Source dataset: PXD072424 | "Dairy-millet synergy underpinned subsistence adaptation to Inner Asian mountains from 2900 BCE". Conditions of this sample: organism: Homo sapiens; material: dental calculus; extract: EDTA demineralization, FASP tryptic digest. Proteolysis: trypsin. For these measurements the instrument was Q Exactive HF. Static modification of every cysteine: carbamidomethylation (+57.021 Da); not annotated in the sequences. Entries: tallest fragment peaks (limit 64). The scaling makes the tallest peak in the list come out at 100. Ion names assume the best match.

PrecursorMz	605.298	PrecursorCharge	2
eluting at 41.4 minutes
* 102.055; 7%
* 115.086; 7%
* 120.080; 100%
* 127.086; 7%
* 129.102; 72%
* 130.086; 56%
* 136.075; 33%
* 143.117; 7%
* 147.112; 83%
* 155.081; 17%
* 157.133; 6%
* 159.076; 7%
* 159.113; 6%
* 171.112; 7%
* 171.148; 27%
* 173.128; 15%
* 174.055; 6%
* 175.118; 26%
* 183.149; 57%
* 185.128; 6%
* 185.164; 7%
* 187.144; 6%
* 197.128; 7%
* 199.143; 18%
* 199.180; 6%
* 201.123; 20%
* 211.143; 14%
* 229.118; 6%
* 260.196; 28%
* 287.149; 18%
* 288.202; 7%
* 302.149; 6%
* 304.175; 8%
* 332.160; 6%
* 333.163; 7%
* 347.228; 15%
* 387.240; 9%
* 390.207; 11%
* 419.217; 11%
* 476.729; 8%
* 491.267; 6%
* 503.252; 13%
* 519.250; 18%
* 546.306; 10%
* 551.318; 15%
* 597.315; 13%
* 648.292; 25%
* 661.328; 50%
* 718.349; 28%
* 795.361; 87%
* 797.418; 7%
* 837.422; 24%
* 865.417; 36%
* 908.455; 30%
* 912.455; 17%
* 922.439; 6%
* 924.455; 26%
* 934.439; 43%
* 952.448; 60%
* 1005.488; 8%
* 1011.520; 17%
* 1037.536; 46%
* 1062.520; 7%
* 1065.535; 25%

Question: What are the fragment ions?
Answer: imm(E) (102.055) | imm(F) (120.080) | y(1) (175.118) | b(3) (302.149) | y(4) (390.207) | y(9)++ (503.252) | y(5) (519.250) | y(6) (648.292) | y(7) (795.361) | y(9) (1005.488) | y(10) (1062.520)

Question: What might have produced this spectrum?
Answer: FGPIFEEASGR
Probability correct: 0.99
Next best: none

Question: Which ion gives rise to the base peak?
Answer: m/z 120.080, ion imm(F), the immonium ion of phenylalanine.

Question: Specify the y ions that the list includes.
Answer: y1, y4, y5, y6, y7, y9 and y10.

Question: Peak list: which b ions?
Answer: b3.

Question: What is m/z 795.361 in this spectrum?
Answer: The signal at m/z 795.361 corresponds to y(7), namely the last 7 residues (FEEASGR), charge 1+.